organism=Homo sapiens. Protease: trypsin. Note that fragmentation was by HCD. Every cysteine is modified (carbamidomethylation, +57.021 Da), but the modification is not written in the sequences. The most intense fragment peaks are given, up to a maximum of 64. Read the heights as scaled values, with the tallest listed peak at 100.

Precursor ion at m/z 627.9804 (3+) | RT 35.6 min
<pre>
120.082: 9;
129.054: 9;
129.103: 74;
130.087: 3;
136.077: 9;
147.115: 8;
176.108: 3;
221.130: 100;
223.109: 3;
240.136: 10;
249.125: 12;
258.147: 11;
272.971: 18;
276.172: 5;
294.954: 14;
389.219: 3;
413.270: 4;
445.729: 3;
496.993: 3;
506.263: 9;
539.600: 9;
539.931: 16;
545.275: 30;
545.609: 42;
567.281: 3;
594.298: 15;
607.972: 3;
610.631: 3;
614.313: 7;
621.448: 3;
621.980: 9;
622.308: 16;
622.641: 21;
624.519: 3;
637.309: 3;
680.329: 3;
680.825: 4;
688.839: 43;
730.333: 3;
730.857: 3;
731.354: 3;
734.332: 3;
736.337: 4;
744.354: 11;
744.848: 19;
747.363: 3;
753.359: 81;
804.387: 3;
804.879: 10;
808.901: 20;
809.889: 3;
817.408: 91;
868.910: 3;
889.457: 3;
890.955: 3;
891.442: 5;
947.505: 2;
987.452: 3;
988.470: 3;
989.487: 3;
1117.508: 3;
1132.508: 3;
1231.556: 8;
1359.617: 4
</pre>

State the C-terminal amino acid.
That is lysine (K).

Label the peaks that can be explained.
* 147.115 = y1
* 389.219 = y3
* 889.457 = y7
* 688.839 = y11^2
* 753.359 = y12^2
* 817.408 = y13^2
* 545.275 = y13^3
* 890.955 = y14^2
* 594.298 = y14^3
* 249.125 = b2
* 506.263 = b4
* 637.309 = b5
* 747.363 = b12^2
* 804.387 = b13^2
* 129.103 = y1-H2O
* 130.087 = y1-NH3
* 258.147 = y2-NH3
* 987.452 = y8-NH3
* 614.313 = y10-H2O^2
* 680.329 = y11-NH3^2
* 744.354 = y12-H2O^2
* 744.848 = y12-NH3^2
* 808.901 = y13-NH3^2
* 221.130 = a2
* 621.980 = precursor-H2O^3
* 622.308 = precursor-NH3^3
* 276.172 = internal FK
* 120.082 = Imm-F
* 545.609 = y13^3 13C
* 622.641 = precursor-NH3^3 13C
* 680.825 = y11-NH3^2 13C

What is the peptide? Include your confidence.
TFKEMLQDRESQNQK, probability 99%